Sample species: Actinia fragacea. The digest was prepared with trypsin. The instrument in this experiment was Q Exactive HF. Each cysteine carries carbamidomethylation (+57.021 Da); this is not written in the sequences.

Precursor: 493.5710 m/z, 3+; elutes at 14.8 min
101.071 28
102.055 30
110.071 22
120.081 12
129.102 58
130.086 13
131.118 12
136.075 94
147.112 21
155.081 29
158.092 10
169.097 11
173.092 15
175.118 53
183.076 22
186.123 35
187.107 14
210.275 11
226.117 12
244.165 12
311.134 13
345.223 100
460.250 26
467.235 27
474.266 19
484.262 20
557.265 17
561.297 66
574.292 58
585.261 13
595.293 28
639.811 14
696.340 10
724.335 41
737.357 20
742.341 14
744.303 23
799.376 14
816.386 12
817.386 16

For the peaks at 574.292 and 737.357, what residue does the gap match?
The interval measures 163.065 and matches tyrosine (Y), residue mass 163.063.

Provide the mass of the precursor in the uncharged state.
First m/z − 1.00728, then × 3: 1477.691 Da.

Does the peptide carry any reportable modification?
Nope.

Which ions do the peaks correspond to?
{"175.118": "y1 +R", "345.223": "y3 +GL", "460.250": "y4 +D", "574.292": "y5 +N", "737.357": "y6 +Y", "639.811": "y10 2+", "742.341": "b6", "158.092": "y1-NH3", "557.265": "y5-NH3", "183.076": "b2-H2O", "311.134": "b3-H2O", "467.235": "b4-H2O", "595.293": "b5-H2O", "724.335": "b6-H2O", "102.055": "a1", "173.092": "a2", "484.262": "int(AQRQ)", "101.071": "Q immonium", "136.075": "Y immonium"}

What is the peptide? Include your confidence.
1. EAQRQEYNDGLR, very strong, 99%

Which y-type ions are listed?
y1, y3, y4, y5, y6 and y10.

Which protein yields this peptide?
Spectrin alpha chain, non-erythrocytic 1-like (LOC116308157, A0A6P8J9G7, Actinia tenebrosa), residues 2142 to 2153.

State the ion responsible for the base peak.
Peak at m/z 345.223, assigned y3: the last 3 residues (GLR), charge 1+.